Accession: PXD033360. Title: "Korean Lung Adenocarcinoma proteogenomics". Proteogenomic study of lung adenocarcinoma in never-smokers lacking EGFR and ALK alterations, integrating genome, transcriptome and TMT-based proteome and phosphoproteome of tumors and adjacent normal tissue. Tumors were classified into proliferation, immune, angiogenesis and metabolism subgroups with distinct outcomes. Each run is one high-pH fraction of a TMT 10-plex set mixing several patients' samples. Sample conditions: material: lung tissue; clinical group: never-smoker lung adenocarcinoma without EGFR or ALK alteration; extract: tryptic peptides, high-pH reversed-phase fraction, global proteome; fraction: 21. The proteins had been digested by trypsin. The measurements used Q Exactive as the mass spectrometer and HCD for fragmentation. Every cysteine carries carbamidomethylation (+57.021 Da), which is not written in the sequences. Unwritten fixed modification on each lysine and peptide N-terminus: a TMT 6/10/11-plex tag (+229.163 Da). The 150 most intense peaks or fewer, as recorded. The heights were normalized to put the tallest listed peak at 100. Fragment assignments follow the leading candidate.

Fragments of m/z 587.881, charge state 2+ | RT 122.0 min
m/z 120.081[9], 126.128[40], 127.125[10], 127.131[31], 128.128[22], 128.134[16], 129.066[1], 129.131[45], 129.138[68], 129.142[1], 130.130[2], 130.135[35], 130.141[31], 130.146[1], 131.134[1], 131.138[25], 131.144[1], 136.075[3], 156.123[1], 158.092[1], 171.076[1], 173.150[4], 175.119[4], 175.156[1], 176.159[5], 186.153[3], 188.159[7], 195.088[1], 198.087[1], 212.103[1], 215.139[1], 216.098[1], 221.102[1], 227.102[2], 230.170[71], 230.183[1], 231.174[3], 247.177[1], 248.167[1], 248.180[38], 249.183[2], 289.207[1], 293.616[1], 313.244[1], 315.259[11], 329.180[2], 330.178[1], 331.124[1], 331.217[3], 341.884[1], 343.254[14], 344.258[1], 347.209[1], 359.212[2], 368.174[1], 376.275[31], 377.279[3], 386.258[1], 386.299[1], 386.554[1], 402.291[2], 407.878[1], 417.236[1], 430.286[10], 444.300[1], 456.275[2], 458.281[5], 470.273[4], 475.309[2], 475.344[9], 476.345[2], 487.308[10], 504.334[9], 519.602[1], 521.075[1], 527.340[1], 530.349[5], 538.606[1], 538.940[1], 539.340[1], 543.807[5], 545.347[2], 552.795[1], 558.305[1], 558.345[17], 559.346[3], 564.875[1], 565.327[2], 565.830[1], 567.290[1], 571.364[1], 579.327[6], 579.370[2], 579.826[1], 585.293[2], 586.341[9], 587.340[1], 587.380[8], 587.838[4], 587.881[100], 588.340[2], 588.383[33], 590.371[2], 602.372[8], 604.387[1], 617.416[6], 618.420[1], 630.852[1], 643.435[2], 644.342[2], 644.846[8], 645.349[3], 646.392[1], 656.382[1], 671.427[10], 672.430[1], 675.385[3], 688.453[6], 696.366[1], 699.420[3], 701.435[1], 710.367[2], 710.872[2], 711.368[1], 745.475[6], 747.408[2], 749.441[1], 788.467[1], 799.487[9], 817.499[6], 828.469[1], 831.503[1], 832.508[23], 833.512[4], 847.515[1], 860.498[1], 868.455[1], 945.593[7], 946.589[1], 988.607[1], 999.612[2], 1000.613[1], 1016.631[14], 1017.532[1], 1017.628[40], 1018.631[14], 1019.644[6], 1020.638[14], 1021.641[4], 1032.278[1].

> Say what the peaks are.
y1 376.275 | y2 504.334 | y3 617.416 | y4 688.453 | y5 745.475 | y6 832.508 | b1 343.254 | b2 430.286 | b3 487.308 | b4 558.345 | b5 671.427 | b6 799.487 | a1 315.259 | a2 402.291 | a4 530.349 | a5 643.435 | parent-NH3(2+) 579.370 | parent(2+) 587.881 | int(SGA-H2O) 198.087 | int(SGA) 216.098 | int(SGAL) 329.180 | whole tag 230.170 | tag reporter 126.128 | tag reporter 127.125 | tag reporter 127.131 | tag reporter 128.128 | tag reporter 128.134 | tag reporter 129.131 | tag reporter 129.138 | tag reporter 129.142 | tag reporter 130.130 | tag reporter 130.135 | tag reporter 130.141 | tag reporter 130.146 | tag reporter 131.134 | tag reporter 131.138 | tag reporter 131.144 | whole tag iso1 231.174 | b1 iso1 344.258 | y1 iso1 377.279 | b4 iso1 559.346 | parent(2+) iso1 588.383 | y3 iso1 618.420 | b5 iso1 672.430 | y6 iso1 833.512

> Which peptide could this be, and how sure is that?
LSGALQK [0.99]